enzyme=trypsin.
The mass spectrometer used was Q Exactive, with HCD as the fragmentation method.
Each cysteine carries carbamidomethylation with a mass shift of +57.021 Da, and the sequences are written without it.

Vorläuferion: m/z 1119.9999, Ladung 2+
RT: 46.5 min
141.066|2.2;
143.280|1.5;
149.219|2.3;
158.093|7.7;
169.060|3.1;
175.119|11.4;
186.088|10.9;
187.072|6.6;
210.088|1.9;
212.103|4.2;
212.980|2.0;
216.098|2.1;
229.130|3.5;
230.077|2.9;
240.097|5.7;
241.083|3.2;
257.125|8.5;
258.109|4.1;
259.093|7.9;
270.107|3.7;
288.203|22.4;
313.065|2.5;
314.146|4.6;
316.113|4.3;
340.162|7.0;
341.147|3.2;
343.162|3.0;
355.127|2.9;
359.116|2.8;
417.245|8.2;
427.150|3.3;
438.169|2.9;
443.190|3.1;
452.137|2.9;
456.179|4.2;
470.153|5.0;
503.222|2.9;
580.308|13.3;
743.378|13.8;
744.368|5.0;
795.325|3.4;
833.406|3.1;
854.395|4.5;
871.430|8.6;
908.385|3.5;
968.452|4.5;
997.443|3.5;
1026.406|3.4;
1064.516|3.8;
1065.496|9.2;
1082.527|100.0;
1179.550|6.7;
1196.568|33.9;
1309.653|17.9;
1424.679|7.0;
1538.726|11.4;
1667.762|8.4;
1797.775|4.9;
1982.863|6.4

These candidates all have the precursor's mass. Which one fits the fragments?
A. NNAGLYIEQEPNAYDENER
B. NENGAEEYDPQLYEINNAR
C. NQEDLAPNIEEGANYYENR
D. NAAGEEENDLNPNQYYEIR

Select D (NAAGEEENDLNPNQYYEIR).

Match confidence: 0.99
Matched peaks: 175.119 is y1, 288.203 is y2, 417.245 is y3, 580.308 is y4, 743.378 is y5, 871.430 is y6, 1082.527 is y8, 1196.568 is y9, 1309.653 is y10, 1424.679 is y11, 1538.726 is y12, 1667.762 is y13, 1982.863 is y16, 186.088 is b2, 257.125 is b3, 314.146 is b4, 443.190 is b5, 968.452 is y7-17, 1064.516 is y8-18, 1065.496 is y8-17, 1179.550 is y9-17, 169.060 is b2-17, 240.097 is b3-17, 1026.406 is b10-17, 158.093 is a2, 229.130 is a3, 187.072 is GE internal, 212.103 is NP internal, 230.077 is ND internal, 241.083 is EE-18 internal, 258.109 is AGE internal, 259.093 is EE internal, 316.113 is GEE internal, 340.162 is PNQ internal, 343.162 is NDL internal, 438.169 is YYE-18 internal, 456.179 is YYE internal, 503.222 is PNQY internal